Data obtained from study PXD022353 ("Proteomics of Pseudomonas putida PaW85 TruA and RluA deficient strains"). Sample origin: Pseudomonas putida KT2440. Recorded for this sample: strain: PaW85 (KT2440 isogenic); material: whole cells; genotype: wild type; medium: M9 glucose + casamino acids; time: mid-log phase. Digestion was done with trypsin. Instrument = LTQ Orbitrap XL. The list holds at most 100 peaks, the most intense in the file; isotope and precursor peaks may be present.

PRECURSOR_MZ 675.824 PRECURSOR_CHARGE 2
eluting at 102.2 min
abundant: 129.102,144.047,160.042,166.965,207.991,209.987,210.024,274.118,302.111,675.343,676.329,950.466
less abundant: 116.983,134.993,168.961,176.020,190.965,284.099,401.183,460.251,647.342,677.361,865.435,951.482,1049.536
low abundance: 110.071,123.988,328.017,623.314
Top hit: DWVAQQYGANKA (90%)
Modified residues: none
Formula: C60H87N17O19
Calculated monoisotopic mass: 1349.6364 Da
Backbone bonds with an ion: 4 of 11
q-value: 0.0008
Observed mass: 1349.633 Da
Peak identities:
274.118: a2
284.099: b2-H2O
302.111: b2
401.183: b3
460.251: y5
623.314: y6
950.466: y9
1049.536: y10